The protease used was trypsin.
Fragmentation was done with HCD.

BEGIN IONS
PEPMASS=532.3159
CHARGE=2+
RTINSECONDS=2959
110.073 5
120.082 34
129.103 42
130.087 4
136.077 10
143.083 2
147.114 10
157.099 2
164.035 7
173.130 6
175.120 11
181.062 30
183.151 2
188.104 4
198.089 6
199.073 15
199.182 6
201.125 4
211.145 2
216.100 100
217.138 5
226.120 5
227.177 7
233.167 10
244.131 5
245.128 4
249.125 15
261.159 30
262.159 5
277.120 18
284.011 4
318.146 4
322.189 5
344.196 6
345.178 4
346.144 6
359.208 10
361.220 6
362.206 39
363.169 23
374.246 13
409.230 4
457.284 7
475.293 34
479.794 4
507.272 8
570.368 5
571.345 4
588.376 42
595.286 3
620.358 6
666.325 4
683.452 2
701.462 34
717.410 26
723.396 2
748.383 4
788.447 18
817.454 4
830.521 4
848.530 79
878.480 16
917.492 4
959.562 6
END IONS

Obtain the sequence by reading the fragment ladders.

From precursor m/z 532.3159 and charge 2+, the neutral mass comes to 1062.617 Da.

y series, C-terminal residue first, counted from water plus a proton (19.018):
y1 147.114: +128.096 = K
y2 261.159: +114.045 = N
y3 362.206: +101.047 = T
y4 475.293: +113.087 = L/I
y5 588.376: +113.083 = L/I
y6 701.462: +113.086 = L/I
y7 848.530: +147.068 = F
From the last y ion up to MH+: 215.09 = possibly N + T, or Q + S

b ions in order from the N-terminus, measured from a proton (1.007):
b2 216.100: +215.093 = possibly N + T, or Q + S
b3 363.169: +147.069 = F

These steps get as far as [215.093 Da]FLLLTNK, leaving the gaps open. I and L are not distinguished.

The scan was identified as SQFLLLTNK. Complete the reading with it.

Gap 215.093 -> SQ (215.091)
Total: 1062.607 Da calculated, 1062.617 Da from the precursor.

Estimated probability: 99%
Matched peaks:
216.10 b2
848.53 y7
588.38 y5
129.10 y1-18
362.21 y3
701.46 y6
475.29 y4
120.08 Imm-F
261.16 y2
363.17 b3
199.07 b2-17
374.25 internal FLL
147.11 y1
227.18 internal LL
457.28 y4-18
346.14 b3-17
199.18 internal LL-28
344.20 y3-18
959.56 y8-17
198.09 b2-18
244.13 y2-17
570.37 y5-18
130.09 y1-17
571.35 y5-17
345.18 y3-17
830.52 y7-18
479.79 y8-18^2
188.10 a2
683.45 y6-18